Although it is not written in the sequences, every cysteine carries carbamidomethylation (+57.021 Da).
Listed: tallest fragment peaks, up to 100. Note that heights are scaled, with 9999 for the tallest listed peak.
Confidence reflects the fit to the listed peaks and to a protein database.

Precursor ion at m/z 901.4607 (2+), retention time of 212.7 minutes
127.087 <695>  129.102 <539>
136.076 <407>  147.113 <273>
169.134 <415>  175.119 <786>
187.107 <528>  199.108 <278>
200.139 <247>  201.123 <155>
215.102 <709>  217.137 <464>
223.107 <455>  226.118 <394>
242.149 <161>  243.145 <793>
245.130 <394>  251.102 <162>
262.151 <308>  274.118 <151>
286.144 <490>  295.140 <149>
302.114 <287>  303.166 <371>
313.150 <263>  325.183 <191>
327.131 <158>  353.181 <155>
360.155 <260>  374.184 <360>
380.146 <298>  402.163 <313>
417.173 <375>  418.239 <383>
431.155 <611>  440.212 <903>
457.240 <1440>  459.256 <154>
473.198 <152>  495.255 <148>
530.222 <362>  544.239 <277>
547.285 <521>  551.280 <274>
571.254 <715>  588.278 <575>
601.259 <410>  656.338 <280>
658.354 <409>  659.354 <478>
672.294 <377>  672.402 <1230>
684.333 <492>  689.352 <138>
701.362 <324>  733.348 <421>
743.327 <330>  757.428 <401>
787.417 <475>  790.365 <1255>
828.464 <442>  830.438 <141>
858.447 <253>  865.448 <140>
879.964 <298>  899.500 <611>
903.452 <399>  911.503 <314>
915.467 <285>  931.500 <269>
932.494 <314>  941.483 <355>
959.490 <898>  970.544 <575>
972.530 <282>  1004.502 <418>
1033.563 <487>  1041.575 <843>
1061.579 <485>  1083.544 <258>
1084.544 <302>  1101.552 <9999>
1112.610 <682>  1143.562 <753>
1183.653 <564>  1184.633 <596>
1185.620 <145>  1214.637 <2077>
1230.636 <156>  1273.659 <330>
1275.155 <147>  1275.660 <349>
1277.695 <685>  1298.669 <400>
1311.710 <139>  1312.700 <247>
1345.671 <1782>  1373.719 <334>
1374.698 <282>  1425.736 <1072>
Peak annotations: {"175.119": "y_1", "262.151": "y_2", "418.239": "y_4", "547.285": "y_5", "733.348": "y_7", "790.365": "y_8", "903.452": "y_9", "1004.502": "y_10", "1101.552": "y_11", "551.280": "y_11 2+", "1214.637": "y_12", "1345.671": "y_13", "457.240": "b_4", "588.278": "b_5", "701.362": "b_6", "1083.544": "y_11-H2O", "440.212": "b_4-NH3", "571.254": "b_5-NH3", "684.333": "b_6-NH3", "187.107": "VS internal", "199.108": "PT internal", "200.139": "AK internal", "217.137": "ML-CO internal", "245.130": "ML internal", "1084.544": "y_11-H2O isotope"}
Sequence: (+43.01)-DVAKMLPTLGGEEGVSR, probability 75%; else DVAK(+43.01)MLPTLGGEEGVSR, probability 20%
Localization is not certain.
Taxon: Homo sapiens
Neutral mass: 1800.907 Da

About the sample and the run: The biological material was derived from Homo sapiens. Conditions of this sample: strain: LoVo. Digestion of the proteins employed trypsin. Note that fragmentation was by HCD.